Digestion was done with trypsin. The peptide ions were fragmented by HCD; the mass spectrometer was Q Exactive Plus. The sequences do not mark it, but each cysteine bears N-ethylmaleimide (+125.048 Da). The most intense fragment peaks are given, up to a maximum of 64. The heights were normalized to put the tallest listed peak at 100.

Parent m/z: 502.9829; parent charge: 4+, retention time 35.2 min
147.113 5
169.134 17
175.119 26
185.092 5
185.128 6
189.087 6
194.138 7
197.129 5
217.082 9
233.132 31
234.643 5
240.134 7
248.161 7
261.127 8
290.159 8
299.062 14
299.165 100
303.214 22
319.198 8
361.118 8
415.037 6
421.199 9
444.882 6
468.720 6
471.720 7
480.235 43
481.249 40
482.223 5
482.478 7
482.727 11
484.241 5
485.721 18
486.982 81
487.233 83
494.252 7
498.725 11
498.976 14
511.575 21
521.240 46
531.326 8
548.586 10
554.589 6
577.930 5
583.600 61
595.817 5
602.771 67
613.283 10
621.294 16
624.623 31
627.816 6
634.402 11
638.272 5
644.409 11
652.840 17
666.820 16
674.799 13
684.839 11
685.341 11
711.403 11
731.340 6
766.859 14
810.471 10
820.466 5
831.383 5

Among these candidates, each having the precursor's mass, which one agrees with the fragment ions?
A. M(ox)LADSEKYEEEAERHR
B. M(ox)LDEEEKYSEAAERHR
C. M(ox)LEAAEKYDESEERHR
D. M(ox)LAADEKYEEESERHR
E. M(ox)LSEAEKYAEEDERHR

E. Per candidate, the matched b and y ions number 6 for A, 6 for B, 7 for C, 7 for D and 17 for E.

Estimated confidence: 0.99
Fragment annotation: y1 = 175.119; y3++ = 234.643; y4++ = 299.165; y6++ = 421.199; y7++ = 485.721; y8++ = 521.240; y9++ = 602.771; y10++ = 666.820; y10+++ = 444.882; y11++ = 731.340; y12++ = 766.859; y12+++ = 511.575; y13++ = 831.383; y13+++ = 554.589; y14+++ = 583.600; y15+++ = 621.294; b2 = 261.127; y4-H2O++ = 290.159; b2-CH4SO = 197.129; b5-CH4SO = 484.241; b6-CH4SO = 613.283; a2 = 233.132; prec-CH4SO++++ = 486.982; prec-NH3++++ = 498.725; int(SE-CO) = 189.087; int(SE) = 217.082; prec-CH4SO++++ isotope = 487.233; prec-NH3++++ isotope = 498.976